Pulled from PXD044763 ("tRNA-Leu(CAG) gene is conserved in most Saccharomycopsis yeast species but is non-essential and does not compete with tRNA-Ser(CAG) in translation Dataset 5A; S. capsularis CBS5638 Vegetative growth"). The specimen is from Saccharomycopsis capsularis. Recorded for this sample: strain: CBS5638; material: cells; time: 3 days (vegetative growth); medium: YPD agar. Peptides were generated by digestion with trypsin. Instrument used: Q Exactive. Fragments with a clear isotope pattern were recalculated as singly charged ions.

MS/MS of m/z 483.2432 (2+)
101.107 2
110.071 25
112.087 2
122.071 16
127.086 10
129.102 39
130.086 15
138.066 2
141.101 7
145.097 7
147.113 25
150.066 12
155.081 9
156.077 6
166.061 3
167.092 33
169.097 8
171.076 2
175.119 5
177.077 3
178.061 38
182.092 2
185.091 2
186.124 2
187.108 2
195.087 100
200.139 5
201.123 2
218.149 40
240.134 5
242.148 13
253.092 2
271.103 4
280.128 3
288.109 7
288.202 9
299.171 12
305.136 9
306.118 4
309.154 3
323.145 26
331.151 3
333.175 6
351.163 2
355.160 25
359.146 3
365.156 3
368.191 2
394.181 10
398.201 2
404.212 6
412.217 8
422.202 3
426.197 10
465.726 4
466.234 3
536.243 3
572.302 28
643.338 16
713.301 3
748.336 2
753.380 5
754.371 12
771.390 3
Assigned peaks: 101.107 -> imm K, 110.071 -> imm H, 129.102 -> y(1)-H2O, 130.086 -> y(1)-NH3, 141.101 -> internal-AP-CO, 147.113 -> y(1), 167.092 -> a(2), 169.097 -> internal-AP, 177.077 -> b(2)-H2O, 195.087 -> b(2), 200.139 -> y(2)-H2O, 201.123 -> y(2)-NH3, 218.149 -> y(2), 240.134 -> internal-APA, 305.136 -> b(3)-H2O, 306.118 -> b(3)-NH3, 323.145 -> b(3), 333.175 -> y(3), 355.160 -> internal-PAAD, 368.191 -> internal-QAPA, 394.181 -> b(4), 404.212 -> y(4), 426.197 -> internal-PAADA, 572.302 -> y(6), 643.338 -> y(7), 748.336 -> b(8), 753.380 -> y(8)-H2O, 754.371 -> y(8)-NH3, 771.390 -> y(8)
Candidate: GHQAPAADAK [almost certain, 99%]
Mods: none; Calculated mass: 964.4726 Da; Error: -0.8 ppm; Intensity explained: 69%; Backbone bonds with an ion: 7 of 9; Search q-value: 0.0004; Order not shown by the fragments: G1-H2, P5-A6